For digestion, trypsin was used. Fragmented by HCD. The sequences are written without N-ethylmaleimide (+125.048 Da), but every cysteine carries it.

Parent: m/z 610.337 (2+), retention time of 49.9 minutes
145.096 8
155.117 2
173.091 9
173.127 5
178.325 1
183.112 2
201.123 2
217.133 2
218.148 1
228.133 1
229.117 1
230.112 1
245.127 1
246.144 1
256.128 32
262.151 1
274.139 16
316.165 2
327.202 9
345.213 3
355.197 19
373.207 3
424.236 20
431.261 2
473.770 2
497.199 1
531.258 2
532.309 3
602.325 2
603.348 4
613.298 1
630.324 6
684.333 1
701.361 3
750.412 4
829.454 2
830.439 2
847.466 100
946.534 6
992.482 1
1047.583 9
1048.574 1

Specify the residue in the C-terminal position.
Residue: lysine (K).

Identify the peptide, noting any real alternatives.
TATVPFATNVAK
Estimated confidence: 0.99

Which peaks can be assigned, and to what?
218.148 (y2), 431.261 (y4), 532.309 (y5), 603.348 (y6), 750.412 (y7), 847.466 (y8), 424.236 (y8^2), 946.534 (y9), 473.770 (y9^2), 1047.583 (y10), 173.091 (b2), 274.139 (b3), 373.207 (b4), 201.123 (y2-NH3), 829.454 (y8-H2O), 830.439 (y8-NH3), 256.128 (b3-H2O), 355.197 (b4-H2O), 145.096 (a2), 246.144 (a3), 345.213 (a4), 217.133 (internal PF-CO), 245.127 (internal PF), 316.165 (internal PFA), 531.258 (internal PFATN), 630.324 (internal PFATNV)

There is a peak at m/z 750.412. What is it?
For m/z 750.412, the assignment is y7: the last 7 residues (FATNVAK), charge 1+.

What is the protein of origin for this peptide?
RPA43 OB domain-containing protein (AAT19DRAFT_11725, A0A2S9ZWE4, Rhodotorula toruloides), residues 219 to 230; the same sequence is also encoded elsewhere (other genes: 1).